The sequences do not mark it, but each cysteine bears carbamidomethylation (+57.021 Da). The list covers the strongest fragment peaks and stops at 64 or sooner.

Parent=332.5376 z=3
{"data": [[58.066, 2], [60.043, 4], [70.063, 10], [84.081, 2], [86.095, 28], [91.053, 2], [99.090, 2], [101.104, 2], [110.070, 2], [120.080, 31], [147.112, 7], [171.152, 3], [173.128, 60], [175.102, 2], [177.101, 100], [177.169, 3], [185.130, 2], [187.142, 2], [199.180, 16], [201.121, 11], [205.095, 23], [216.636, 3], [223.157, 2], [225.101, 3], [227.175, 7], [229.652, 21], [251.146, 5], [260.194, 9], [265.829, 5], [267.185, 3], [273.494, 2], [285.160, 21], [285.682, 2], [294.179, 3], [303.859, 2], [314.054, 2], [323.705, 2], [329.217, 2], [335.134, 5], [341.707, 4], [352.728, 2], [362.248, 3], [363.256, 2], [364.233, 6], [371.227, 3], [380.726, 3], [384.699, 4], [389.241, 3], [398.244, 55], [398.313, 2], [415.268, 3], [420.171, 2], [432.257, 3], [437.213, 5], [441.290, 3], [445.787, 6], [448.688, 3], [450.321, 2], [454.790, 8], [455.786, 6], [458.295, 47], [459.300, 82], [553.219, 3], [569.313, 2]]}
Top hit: SLLLHSVAR (confidence 90%)
PTMs: none
Chemical formula: C44H78N14O12
Explained intensity: 32%
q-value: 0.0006
Peak annotations: 432.26: y4; 216.64: y4^2+; 569.31: y5; 285.16: y5^2+; 341.71: y6^2+; 398.24: y7^2+; 454.79: y8^2+; 201.12: b2; 389.24: y7-H2O^2+; 445.79: y8-H2O^2+; 60.04: a1; 173.13: a2; 364.23: int LLH; 86.10: immonium L/I; 110.07: immonium H

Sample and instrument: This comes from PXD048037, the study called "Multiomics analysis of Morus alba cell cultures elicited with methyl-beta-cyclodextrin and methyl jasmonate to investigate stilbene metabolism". Source organism: Morus alba. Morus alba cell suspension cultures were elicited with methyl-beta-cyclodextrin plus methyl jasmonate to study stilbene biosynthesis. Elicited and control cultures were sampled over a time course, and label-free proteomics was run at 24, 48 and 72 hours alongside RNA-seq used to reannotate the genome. The sample: material: suspension culture cells; extract: total protein, phenol extraction, tryptic digest; treatment: control (unelicited); time: 24 h. The peptides come from proteins digested with trypsin. Instrument: 6550 iFunnel Q-TOF LC/MS; fragmentation: CID.